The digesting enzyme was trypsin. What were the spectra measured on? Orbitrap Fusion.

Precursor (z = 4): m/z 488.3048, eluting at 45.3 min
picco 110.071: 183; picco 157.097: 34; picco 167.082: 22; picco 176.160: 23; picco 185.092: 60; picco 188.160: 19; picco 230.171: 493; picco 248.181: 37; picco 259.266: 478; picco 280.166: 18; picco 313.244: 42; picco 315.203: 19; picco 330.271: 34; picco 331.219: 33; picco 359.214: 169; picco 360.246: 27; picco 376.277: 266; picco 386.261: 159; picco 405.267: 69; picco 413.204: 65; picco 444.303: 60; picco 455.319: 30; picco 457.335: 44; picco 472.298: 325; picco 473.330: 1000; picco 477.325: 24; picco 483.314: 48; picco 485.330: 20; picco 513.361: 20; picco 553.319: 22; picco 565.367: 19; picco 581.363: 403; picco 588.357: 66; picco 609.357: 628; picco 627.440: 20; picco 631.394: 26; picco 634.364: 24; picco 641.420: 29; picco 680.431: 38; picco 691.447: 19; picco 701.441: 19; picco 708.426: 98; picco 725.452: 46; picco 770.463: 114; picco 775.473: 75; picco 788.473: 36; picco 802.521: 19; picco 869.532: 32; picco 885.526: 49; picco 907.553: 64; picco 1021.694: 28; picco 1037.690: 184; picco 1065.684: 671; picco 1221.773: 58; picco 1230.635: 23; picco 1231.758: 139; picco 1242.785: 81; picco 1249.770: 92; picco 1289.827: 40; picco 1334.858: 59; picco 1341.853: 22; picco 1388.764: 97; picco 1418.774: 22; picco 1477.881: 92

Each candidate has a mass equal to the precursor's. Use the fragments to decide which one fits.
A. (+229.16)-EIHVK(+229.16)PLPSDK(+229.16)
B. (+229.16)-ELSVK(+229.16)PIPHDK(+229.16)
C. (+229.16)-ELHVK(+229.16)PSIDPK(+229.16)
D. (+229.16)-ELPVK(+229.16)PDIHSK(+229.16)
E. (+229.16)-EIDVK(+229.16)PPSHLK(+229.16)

Option C, (+229.16)-ELHVK(+229.16)PSIDPK(+229.16).

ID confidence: firm, 99%
Annotation:
m/z 110.071: immonium H
m/z 157.097: int(PS-CO)
m/z 167.082: int(PS-H2O)
m/z 185.092: int(PS)
m/z 230.171: intact tag
m/z 331.219: a(1)
m/z 359.214: b(1)
m/z 376.277: y(1)
m/z 413.204: int(PSID)
m/z 444.303: a(2)
m/z 455.319: y(2)-H2O
m/z 457.335: int(VK(+229.16))
m/z 472.298: b(2)
m/z 473.330: y(2)
m/z 581.363: a(3)
m/z 588.357: y(3)
m/z 609.357: b(3)
m/z 641.420: int(VK(+229.16)PS)
m/z 680.431: a(4)
m/z 691.447: int(HVK(+229.16)P)
m/z 701.441: y(4)
m/z 708.426: b(4)
m/z 770.463: y(5)-H2O
m/z 788.473: y(5)
m/z 885.526: y(6)
m/z 1037.690: a(5)
m/z 1065.684: b(5)
m/z 1221.773: a(7)
m/z 1231.758: b(7)-H2O
m/z 1242.785: y(7)
m/z 1249.770: b(7)
m/z 1341.853: y(8)
m/z 1477.881: b(9)